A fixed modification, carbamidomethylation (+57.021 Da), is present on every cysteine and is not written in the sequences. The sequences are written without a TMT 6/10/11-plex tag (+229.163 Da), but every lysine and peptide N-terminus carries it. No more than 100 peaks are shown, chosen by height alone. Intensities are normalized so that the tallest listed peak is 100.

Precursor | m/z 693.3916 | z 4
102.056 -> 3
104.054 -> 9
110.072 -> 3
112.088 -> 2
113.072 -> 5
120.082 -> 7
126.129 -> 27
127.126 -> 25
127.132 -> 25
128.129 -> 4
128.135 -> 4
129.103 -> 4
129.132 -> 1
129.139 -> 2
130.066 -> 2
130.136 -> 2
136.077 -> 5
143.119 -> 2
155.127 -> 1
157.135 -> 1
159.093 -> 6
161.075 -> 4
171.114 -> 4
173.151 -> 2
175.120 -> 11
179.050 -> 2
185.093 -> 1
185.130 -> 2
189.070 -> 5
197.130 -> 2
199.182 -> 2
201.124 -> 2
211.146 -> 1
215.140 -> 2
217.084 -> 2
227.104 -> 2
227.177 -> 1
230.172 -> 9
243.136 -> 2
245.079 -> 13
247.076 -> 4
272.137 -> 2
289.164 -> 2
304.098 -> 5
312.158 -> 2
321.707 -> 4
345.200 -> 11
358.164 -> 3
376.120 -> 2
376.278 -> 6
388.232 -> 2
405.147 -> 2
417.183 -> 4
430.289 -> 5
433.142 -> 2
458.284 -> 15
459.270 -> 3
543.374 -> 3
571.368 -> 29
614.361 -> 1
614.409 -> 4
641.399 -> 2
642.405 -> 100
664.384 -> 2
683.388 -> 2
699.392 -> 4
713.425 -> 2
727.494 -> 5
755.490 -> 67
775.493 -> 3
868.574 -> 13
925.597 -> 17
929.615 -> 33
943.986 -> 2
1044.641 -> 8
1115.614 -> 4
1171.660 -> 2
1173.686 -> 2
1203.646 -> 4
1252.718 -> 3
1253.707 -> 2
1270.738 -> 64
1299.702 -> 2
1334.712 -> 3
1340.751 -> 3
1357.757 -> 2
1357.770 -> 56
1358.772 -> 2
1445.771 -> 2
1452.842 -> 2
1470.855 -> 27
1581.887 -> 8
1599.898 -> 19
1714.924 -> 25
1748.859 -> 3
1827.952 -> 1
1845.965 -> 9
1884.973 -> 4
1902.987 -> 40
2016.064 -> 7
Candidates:
* DIIAILGMDELSPEDKLAVNR, probability 99%
PTMs: only the fixed ones | Calculated mass: 2769.5352 Da | Precursor error: +0.8 ppm | Organism: Cupriavidus necator | Neutral mass: 2769.537 Da | Order taken from the database: K16-L17
Labelled peaks:
y1+: 175.120
y2+: 289.164
y3+: 388.232
y4+: 459.270
y6+: 929.615
y7+: 1044.641
y8+: 1173.686
y9+: 1270.738
y10+: 1357.770
y11+: 1470.855
y12+: 1599.898
y13+: 1714.924
y14+: 1845.965
y15+: 1902.987
y16+: 2016.064
b1+: 345.200
b2+: 458.284
b3+: 571.368
b4+: 642.405
b5+: 755.490
b6+: 868.574
b7+: 925.597
b9+: 1171.660
y2-NH3+: 272.137
y9-H2O+: 1252.718
y10-NH3+: 1340.751
y11-H2O+: 1452.842
y12-H2O+: 1581.887
y14-H2O+: 1827.952
y15-H2O+: 1884.973
a2+: 430.289
a3+: 543.374
a4+: 614.409
a5+: 727.494
int(LG-CO): 143.119
int(IA-CO): 157.135
int(GM-CO): 161.075
int(LG): 171.114
int(SP): 185.093
int(IA): 185.130
int(GM): 189.070
int(II-CO): 199.182
int(LS): 201.124
int(EL-CO): 215.140
int(DE-CO): 217.084
int(PE): 227.104
int(II): 227.177
int(EL): 243.136
int(DE): 245.079
int(MD): 247.076
int(GMD): 304.098
int(DEL): 358.164
int(MDE): 376.120
int(LGMD): 417.183
int(GMDE): 433.142
int(PEDK): 699.392
immonium E: 102.056
immonium M: 104.054
immonium R-NH3: 112.088
tag ion: 230.172
reporter: 126.129
reporter: 127.126
reporter: 127.132
reporter: 128.129
reporter: 128.135
reporter: 129.132
reporter: 129.139
reporter: 130.136
y10+ M+1: 1358.772

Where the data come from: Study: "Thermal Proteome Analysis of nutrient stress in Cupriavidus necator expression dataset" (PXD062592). The material is from Cupriavidus necator H16. Recorded for this sample: strain: H16; material: cells. Cleaved with trypsin. Mass spectrometer: Q Exactive. Processing: isotope clusters collapsed and converted to charge 1; other peaks left as measured.